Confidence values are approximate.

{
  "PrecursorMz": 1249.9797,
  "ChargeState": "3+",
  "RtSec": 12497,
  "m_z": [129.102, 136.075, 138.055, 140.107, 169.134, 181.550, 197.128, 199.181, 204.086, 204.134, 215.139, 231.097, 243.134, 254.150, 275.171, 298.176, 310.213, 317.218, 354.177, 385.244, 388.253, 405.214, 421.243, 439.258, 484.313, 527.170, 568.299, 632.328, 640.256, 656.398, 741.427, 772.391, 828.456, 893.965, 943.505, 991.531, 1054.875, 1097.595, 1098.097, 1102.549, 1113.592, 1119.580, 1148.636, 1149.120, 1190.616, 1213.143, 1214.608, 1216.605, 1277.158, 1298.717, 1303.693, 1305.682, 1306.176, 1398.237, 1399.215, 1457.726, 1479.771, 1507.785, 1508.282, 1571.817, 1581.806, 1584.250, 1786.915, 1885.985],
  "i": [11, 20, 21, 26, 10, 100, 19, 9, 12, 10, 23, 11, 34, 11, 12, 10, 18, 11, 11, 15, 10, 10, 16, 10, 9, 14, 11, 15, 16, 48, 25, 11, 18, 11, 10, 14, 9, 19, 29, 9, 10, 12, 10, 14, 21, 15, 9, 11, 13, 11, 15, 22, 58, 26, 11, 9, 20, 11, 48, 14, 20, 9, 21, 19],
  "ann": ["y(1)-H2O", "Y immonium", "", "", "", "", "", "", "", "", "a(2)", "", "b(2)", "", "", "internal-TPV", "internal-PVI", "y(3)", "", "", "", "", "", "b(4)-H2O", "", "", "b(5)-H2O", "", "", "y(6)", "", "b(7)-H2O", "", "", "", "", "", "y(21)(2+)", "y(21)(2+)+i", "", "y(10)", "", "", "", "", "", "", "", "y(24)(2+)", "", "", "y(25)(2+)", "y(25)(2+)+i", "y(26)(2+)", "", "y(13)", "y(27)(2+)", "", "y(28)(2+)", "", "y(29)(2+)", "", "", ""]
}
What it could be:
1. ELLTEFGYK(+57.02)GEETPVIVGSALC(+57.02)ALEGRDPELGLK	0.40
Precursor neutral mass: 3746.917 Da

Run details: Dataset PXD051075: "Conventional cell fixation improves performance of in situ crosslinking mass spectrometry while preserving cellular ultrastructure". Species listed for the study: Escherichia coli and Homo sapiens. The sample: strain: A549; material: cells; treatment: no fixation; dose: 1 mM labeling reagent; time: 30 min labeling; medium: Ham's F-12K with 10% FBS. The protein sample was treated with trypsin for digestion. Measured on Orbitrap Eclipse (HCD).